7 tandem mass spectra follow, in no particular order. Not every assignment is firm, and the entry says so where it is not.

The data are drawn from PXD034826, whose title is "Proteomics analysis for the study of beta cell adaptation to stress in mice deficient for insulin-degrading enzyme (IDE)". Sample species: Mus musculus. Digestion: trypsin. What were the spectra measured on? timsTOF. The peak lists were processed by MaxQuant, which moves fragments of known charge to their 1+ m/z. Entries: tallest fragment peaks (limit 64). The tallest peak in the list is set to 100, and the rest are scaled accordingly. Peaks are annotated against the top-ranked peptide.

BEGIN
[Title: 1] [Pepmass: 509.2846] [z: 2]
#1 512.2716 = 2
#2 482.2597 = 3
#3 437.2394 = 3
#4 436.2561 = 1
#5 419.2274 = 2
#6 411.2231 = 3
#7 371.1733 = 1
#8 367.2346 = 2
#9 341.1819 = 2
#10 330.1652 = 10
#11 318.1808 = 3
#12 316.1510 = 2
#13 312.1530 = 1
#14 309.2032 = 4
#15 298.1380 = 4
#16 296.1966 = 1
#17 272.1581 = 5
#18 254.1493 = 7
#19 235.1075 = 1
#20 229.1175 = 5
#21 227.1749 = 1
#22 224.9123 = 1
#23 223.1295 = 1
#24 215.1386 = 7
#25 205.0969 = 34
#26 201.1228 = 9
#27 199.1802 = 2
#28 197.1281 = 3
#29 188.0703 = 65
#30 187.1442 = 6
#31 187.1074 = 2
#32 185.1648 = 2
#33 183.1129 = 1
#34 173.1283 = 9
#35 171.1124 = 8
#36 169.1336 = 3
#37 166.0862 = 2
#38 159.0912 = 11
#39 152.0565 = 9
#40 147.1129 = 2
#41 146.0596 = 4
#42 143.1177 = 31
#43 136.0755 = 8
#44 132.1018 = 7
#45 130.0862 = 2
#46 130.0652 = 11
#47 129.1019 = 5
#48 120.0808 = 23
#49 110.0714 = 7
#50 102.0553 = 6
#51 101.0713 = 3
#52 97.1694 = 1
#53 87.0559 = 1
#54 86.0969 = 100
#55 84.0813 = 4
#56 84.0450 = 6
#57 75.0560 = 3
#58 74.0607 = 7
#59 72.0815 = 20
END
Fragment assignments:
- y1 +W, 205.10
- y2 +L, 318.18
- b2 +GI, 171.11
- b3 +T, 272.16
- b3-H2O, 254.15
- b4-H2O, 367.23
- b5-H2O, 482.26
- a2, 143.12
- int IS-CO, 173.13
- int IS-H2O, 183.11
- int IT-CO, 187.14
- int IT-H2O, 197.13
- int IS, 201.12
- int IT, 215.14
- int ID, 229.12
- int DIS-H2O, 298.14
- int TID-H2O, 312.15
- int DIS, 316.15
- int TID, 330.17
- imm. T, 74.06
- imm. L/I, 86.10
- imm. W, 159.09
First choice: GITIDISLW, probable, 95%
Error: +0.4 ppm
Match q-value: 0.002
Cleavage: one end was not made by the enzyme
Stretches of unproven order: G1-I2, I4-S7

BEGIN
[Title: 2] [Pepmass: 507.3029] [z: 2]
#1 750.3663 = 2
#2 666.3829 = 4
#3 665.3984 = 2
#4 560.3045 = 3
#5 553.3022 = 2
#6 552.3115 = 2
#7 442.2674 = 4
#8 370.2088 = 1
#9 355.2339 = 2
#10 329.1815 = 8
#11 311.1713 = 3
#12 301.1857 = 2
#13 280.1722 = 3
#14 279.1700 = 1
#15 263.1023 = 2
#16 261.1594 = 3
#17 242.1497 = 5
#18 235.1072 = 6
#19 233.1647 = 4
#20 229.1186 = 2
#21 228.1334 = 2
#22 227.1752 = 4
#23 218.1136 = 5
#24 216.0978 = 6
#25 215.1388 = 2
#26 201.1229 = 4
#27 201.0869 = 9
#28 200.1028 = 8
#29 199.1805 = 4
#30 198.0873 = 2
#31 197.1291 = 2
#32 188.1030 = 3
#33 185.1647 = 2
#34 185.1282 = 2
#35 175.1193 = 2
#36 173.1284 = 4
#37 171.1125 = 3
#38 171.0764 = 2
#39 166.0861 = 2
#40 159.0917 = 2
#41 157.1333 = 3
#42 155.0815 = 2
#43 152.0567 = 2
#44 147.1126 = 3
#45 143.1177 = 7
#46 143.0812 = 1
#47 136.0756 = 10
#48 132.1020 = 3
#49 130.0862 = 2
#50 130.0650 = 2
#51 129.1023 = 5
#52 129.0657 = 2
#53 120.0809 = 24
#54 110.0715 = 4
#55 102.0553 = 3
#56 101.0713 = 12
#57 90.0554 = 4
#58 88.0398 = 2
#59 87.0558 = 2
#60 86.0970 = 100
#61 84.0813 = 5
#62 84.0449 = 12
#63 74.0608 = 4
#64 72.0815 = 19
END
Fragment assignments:
- y1 +A, 90.06
- y2 +Q, 218.11
- b2 +NT, 216.10
- b3 +L, 329.18
- b4 +L, 442.27
- y2-H2O, 200.10
- y2-NH3, 201.09
- y4-H2O, 370.21
- b2-H2O, 198.09
- b3-H2O, 311.17
- b7-H2O, 665.40
- b7-NH3, 666.38
- a1, 87.06
- a2, 188.10
- a3, 301.19
- int AG, 129.07
- int GL-CO, 143.12
- int IA-CO, 157.13
- int GL, 171.11
- int IA, 185.13
- int TL-H2O, 197.13
- int LL-CO, 199.18
- int TL, 215.14
- int LL, 227.18
- int LQ, 242.15
- int LIAG, 355.23
- imm. T, 74.06
- imm. Q-NH3, 84.04
- imm. L/I, 86.10
- imm. Q, 101.07
First choice: NTLLIAGLQA, secure, 99%
Error: -0.4 ppm
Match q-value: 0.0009
Cleavage: one end was not made by the enzyme
Stretches of unproven order: N1-T2, I5-L8

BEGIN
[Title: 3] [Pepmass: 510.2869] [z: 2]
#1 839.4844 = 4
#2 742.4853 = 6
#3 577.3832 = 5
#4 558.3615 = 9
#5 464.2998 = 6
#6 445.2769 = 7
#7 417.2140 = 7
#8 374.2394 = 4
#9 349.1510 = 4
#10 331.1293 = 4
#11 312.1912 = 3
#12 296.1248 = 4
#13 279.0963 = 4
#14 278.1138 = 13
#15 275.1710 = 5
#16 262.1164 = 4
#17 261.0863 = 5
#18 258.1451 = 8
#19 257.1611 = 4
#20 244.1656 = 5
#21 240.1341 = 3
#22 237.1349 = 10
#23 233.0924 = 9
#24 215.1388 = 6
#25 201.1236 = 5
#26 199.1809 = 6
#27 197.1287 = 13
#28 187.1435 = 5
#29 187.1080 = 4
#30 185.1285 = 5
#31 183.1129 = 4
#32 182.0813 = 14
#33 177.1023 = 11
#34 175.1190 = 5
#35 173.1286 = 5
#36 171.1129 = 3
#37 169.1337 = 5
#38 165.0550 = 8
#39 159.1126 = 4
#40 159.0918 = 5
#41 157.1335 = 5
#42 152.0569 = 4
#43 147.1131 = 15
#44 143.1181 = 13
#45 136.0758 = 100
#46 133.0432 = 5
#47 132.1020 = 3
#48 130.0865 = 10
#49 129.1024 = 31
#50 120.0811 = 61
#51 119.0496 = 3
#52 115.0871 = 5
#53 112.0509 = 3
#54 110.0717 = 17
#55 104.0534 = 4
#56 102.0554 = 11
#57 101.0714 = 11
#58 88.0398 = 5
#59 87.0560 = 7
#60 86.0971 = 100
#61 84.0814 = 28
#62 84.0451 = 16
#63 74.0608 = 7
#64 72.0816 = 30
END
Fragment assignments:
- y1 +Y, 182.08
- y2 +N, 296.12
- b4, 464.30
- b5 +I, 577.38
- y2-H2O, 278.11
- y2-NH3, 279.10
- int VH, 237.13
- int FN, 262.12
- imm. V, 72.08
- imm. K-NH3, 84.08
- imm. L/I, 86.10
- imm. N, 87.06
- imm. H, 110.07
- imm. F, 120.08
- imm. Y, 136.08
First choice: KVHVIFNY, favoured, 65%

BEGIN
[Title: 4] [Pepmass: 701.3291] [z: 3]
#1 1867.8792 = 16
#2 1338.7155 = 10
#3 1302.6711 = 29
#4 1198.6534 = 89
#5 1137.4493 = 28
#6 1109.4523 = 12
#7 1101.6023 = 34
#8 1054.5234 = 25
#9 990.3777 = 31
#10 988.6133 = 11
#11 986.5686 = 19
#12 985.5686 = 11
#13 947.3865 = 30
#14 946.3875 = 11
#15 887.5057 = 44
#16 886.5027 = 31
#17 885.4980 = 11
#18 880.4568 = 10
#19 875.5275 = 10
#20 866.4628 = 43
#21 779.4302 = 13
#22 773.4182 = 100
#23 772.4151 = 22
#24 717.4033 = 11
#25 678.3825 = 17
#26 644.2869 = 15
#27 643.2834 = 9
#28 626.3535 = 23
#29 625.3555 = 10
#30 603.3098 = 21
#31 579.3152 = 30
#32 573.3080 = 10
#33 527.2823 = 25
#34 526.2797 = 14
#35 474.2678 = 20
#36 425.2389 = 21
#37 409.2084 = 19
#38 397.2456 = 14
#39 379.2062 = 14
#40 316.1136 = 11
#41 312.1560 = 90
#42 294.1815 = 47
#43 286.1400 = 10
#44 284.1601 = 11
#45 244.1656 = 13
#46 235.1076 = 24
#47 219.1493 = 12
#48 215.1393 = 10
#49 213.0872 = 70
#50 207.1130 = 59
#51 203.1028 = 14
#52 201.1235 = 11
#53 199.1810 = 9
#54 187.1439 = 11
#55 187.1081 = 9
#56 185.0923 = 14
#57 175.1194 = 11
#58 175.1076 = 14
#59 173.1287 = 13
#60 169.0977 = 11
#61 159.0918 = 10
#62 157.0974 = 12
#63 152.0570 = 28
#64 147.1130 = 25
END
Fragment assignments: none
First choice: not identified

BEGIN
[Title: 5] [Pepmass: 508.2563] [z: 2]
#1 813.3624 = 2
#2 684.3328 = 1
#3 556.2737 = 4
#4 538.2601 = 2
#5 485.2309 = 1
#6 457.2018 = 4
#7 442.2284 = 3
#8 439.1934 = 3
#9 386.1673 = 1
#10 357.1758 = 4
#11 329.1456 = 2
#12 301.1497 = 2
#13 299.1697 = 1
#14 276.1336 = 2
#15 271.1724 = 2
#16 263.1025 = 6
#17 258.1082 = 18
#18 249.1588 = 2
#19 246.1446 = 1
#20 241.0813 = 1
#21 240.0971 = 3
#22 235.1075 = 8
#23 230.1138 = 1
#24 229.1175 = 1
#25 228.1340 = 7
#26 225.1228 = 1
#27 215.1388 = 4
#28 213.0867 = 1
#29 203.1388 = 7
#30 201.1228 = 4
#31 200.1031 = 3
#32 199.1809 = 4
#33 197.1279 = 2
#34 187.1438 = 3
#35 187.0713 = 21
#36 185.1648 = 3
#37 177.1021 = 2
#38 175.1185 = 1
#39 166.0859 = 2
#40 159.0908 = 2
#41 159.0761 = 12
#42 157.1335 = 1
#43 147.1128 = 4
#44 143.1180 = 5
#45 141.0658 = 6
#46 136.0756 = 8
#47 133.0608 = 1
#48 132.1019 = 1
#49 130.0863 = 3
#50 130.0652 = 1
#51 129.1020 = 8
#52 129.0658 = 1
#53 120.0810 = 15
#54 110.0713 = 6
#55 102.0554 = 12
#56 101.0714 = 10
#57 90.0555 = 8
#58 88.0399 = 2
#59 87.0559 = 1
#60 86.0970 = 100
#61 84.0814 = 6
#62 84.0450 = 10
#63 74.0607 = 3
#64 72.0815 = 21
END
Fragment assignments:
- y1 +A, 90.06
- y2 +L, 203.14
- b2 +GE, 187.07
- b3 +A, 258.11
- b4 +A, 329.15
- b5 +G, 386.17
- b6 +A, 457.20
- b7 +V, 556.27
- b8 +Q, 684.33
- y4-H2O, 442.23
- b3-H2O, 240.10
- b6-H2O, 439.19
- b7-H2O, 538.26
- a2, 159.08
- a3, 230.11
- a4, 301.15
- int AG, 129.07
- int AAG, 200.10
- int VQ, 228.13
- int AVQ, 299.17
- int VQE, 357.18
- imm. V, 72.08
- imm. E-H2O, 84.05
- imm. L/I, 86.10
- imm. Q, 101.07
- imm. E, 102.06
First choice: GEAAGAVQELA, secure, 99%
Error: -0.1 ppm
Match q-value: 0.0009
Cleavage: one end was not made by the enzyme
Stretches of unproven order: G1-E2

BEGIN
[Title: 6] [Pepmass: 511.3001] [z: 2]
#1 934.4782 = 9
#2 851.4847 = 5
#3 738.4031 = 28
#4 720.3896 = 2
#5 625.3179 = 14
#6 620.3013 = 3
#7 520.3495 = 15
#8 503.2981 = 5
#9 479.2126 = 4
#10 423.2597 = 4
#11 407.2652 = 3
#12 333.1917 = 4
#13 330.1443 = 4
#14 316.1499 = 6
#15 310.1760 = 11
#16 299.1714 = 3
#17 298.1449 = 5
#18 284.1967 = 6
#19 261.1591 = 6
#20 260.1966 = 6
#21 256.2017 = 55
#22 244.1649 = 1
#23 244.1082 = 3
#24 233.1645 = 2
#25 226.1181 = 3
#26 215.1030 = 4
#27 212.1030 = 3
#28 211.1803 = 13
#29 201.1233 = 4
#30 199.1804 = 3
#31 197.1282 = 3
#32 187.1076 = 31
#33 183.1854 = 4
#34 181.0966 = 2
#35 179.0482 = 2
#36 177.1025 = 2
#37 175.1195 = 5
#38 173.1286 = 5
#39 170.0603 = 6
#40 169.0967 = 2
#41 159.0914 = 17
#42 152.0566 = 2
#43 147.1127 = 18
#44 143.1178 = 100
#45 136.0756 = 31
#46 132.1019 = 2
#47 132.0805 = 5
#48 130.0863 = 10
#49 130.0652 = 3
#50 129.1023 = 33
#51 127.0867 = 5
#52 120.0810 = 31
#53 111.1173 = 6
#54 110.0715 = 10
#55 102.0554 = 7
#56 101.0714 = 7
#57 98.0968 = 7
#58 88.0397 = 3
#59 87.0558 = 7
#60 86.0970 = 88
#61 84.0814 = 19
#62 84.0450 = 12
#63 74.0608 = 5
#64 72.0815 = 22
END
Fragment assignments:
- y1 +K, 147.11
- y2 +L, 260.20
- y3 +F, 407.27
- y4 +L, 520.35
- b2 +SL, 201.12
- b3 +D, 316.15
- y1-H2O, 129.10
- y1-NH3, 130.09
- a2, 173.13
- imm. V, 72.08
- imm. K-NH3, 84.08
- imm. L/I, 86.10
- imm. D, 88.04
- imm. F, 120.08
First choice: SLDSVLFLK, probable, 85%
Error: +0.1 ppm
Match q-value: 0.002
Cleavage: one end was not made by the enzyme
Stretches of unproven order: S1-L2, S4-V5

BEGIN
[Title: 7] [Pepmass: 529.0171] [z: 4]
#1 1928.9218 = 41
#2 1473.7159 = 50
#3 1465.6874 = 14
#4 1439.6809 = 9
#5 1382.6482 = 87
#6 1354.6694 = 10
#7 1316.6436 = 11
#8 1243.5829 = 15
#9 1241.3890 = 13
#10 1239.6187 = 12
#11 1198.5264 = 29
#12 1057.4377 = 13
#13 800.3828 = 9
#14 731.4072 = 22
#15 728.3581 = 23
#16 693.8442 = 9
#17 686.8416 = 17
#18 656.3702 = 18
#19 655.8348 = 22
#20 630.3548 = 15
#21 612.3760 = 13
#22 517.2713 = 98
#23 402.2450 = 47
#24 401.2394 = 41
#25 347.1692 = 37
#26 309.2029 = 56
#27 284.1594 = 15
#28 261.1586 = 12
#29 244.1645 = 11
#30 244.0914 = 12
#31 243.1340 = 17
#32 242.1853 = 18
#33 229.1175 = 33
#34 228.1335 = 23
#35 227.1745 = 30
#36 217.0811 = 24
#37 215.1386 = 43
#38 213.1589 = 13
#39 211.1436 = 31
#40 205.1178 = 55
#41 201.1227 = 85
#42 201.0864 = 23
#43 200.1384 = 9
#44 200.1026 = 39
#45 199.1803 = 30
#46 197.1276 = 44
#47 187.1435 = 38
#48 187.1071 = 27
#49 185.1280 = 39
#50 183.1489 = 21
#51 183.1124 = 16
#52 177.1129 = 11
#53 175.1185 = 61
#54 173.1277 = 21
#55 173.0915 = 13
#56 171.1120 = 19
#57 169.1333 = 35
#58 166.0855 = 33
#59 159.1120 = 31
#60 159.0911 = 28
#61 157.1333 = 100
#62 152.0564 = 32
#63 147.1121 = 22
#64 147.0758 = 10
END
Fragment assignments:
- y1 +R, 175.12
- y3 +QV, 402.25
- y4 +D, 517.27
- y5 +L, 630.35
- y6 +T, 731.41
- y14++, 800.38
- y17 +SEI, 1928.92
- b2 +AL, 185.13
- b13, 1382.65
- b14-H2O, 1465.69
- a2, 157.13
- a3, 244.16
First choice: ALSEIAGITLPYDTLDQVR plus a calcium ion in place of two protons (+37.947 Da), site not determined, uncertain, 40%